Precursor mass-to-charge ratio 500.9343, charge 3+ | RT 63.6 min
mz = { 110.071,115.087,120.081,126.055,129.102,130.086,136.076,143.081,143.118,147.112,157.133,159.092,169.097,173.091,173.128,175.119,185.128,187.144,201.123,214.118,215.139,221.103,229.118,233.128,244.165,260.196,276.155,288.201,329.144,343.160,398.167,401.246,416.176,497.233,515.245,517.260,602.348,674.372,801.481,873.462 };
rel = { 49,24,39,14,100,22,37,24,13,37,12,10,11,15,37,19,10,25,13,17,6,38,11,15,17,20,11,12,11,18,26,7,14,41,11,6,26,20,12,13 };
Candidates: {"[Carbamidomethyl]-VGDSVIAAEGGLDIK": "moderate"}
Assigned peaks: 129.10 a1; 130.09 y1-NH3; 147.11 y1; 214.12 b2; 260.20 y2; 329.14 b3; 343.16 int(GGLD); 398.17 b4-H2O; 416.18 b4; 497.23 b5-H2O; 515.25 b5; 602.35 y6; 873.46 y9

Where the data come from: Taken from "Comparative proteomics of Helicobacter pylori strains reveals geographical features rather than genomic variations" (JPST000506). The sample: organism: Helicobacter pylori. Digested with trypsin.